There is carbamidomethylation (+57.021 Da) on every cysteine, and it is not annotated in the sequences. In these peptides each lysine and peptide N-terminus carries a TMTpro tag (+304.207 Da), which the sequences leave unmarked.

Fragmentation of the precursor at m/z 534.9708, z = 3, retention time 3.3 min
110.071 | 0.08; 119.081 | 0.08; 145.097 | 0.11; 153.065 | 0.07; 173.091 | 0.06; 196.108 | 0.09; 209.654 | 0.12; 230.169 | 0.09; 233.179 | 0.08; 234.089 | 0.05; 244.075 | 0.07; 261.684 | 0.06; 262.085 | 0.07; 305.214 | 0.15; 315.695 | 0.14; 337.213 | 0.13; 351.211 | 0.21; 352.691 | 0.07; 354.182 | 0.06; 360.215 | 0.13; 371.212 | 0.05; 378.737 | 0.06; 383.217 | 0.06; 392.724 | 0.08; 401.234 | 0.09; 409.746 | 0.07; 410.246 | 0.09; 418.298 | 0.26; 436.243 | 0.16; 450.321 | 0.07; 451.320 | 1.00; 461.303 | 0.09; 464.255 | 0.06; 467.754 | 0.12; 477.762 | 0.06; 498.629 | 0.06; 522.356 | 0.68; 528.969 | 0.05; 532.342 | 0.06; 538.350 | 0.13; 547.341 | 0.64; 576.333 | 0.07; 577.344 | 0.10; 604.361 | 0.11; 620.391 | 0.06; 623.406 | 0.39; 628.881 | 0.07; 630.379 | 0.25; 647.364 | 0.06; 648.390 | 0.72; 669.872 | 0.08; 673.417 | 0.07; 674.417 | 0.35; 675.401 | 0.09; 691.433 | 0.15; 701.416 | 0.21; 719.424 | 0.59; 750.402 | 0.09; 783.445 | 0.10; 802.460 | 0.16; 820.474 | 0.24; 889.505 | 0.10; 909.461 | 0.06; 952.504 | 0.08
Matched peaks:
451.32	y1 +K
522.36	y2 +A
261.68	y2++
623.41	y3 +T
418.30	b1 +L
547.34	b2 +E
648.39	b3 +T
719.42	b4 +A
820.47	b5 +T
383.22	y4-H2O++
630.38	b3-H2O
701.42	b4-H2O
802.46	b5-H2O
620.39	a3
691.43	a4
528.97	parent-H2O+++
145.10	TA-CO internal
173.09	TA internal
234.09	TC-CO internal
244.08	TC-H2O internal
262.09	TC internal
305.21	whole tag
Best candidate: LETATCTAK [0.99]
Calculated mass: 1601.8944 Da
Bond coverage: 8 of 8
Measured neutral mass: 1601.891 Da
Stretches of unproven order: none

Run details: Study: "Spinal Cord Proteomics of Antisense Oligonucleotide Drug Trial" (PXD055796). Sample organism: Homo sapiens. The sample: run type: fraction series; material: spinal cord tissue; extract: high-pH reversed-phase peptide fraction; fraction: 87. The enzyme used for digestion was trypsin. Spectra were acquired by HCD fragmentation; the instrument was Orbitrap Astral.